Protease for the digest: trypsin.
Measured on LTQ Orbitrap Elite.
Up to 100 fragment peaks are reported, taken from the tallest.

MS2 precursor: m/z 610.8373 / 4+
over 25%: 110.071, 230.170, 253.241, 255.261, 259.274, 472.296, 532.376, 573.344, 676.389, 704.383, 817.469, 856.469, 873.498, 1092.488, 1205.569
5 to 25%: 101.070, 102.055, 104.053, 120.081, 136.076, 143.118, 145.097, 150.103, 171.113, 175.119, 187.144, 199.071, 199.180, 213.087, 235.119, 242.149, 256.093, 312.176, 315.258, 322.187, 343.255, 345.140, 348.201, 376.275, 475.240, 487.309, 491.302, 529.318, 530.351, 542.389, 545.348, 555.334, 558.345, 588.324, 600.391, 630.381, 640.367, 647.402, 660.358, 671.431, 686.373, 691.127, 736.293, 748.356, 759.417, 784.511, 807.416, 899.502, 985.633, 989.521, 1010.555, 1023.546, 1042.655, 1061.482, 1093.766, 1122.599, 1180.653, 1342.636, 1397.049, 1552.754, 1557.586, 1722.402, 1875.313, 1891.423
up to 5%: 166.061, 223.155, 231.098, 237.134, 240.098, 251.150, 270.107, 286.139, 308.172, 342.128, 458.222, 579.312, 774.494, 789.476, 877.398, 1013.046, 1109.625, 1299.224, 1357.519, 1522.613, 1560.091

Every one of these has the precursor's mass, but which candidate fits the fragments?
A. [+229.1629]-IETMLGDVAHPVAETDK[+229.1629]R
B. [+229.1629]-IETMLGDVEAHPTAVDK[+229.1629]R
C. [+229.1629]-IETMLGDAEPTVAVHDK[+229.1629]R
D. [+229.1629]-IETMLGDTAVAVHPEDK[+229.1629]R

It's D: [+229.1629]-IETMLGDTAVAVHPEDK[+229.1629]R.

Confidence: 0.99
Fragment matches: 102.055 is immonium E, 104.053 is immonium M, 110.071 is immonium H, 143.118 is internal LG-CO, 171.113 is internal LG, 175.119 is y1, 213.087 is internal ET-H2O, 230.170 is intact tag, 231.098 is internal ET, 235.119 is internal HP, 237.134 is internal VH, 242.149 is internal AVA, 286.139 is internal LGD, 308.172 is internal AVH, 315.258 is a1, 342.128 is internal PED, 343.255 is b1, 345.140 is internal GDTA, 472.296 is b2, 532.376 is y2, 545.348 is a3, 555.334 is b3-H2O, 573.344 is b3, 630.381 is y3-NH3, 640.367 is y9^2, 647.402 is y3, 676.389 is a4, 686.373 is b4-H2O, 704.383 is b4, 759.417 is y4-NH3, 789.476 is a5, 817.469 is b5, 873.498 is y5, 989.521 is b7, 1010.555 is y6, 1109.625 is y7, 1180.653 is y8